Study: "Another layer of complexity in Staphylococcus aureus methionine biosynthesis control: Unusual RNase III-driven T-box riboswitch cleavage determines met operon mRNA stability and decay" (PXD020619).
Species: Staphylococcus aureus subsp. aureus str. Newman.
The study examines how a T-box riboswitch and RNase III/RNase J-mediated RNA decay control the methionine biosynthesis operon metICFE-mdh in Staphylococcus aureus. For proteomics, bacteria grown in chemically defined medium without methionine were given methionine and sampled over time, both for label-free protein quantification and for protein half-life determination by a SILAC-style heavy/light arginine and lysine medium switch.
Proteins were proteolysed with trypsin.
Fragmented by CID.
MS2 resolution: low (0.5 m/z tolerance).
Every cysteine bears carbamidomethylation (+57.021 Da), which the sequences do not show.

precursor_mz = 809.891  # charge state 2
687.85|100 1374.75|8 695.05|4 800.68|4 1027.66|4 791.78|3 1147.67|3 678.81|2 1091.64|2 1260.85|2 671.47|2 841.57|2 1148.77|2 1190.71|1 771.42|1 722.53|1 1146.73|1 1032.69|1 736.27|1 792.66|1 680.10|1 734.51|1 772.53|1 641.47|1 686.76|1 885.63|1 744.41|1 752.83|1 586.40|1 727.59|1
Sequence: MIPSYGESLIEDEK[Label:13C(6)15N(2)], 99%
Formula: C64[13C]6H111N13[15N]2O26S
Monoisotopic mass: 1617.7687 Da
Taxon: Staphylococcus aureus
Precursor neutral mass: 1617.767 Da
Stretches of unproven order: M1-I2, P3-Y5, G6-L9, E11-K14
Peak labels:
641.47 → y(5)
687.85 → y(12)^2
1027.66 → y(9)
1091.64 → b(10)
1374.75 → y(12)